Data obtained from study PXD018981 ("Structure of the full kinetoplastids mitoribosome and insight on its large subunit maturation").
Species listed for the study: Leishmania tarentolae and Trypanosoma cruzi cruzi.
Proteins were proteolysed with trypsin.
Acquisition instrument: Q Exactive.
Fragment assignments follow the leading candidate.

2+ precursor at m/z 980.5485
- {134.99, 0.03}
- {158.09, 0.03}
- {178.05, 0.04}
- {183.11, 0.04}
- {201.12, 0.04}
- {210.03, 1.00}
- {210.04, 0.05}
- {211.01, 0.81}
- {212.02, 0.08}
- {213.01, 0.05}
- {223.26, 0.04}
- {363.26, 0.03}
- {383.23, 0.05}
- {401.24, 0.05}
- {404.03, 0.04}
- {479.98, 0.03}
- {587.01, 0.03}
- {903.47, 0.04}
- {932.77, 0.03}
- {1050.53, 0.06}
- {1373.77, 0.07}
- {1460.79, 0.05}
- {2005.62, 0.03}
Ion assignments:
* 183.11 = b2-H2O
* 201.12 = b2
* 383.23 = b4-H2O
* 401.24 = b4
* 903.47 = y8
* 1050.53 = y9
* 1460.79 = y13
Top candidate: VTVTVSPLLFGYGHTLQK
Est. probability: 90%
Monoisotopic mass: 1959.0829 Da
Error: -0.3 ppm
Cleavages seen: 5 of 17
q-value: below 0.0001
Protein: Uncharacterized protein (LtaPh_0301400, A0A640KCN9)
Species: Leishmania tarentolae
Precursor neutral mass: 1959.082 Da
Order taken from the database: V1-T2, V3-T4, S6-L9, G11-K18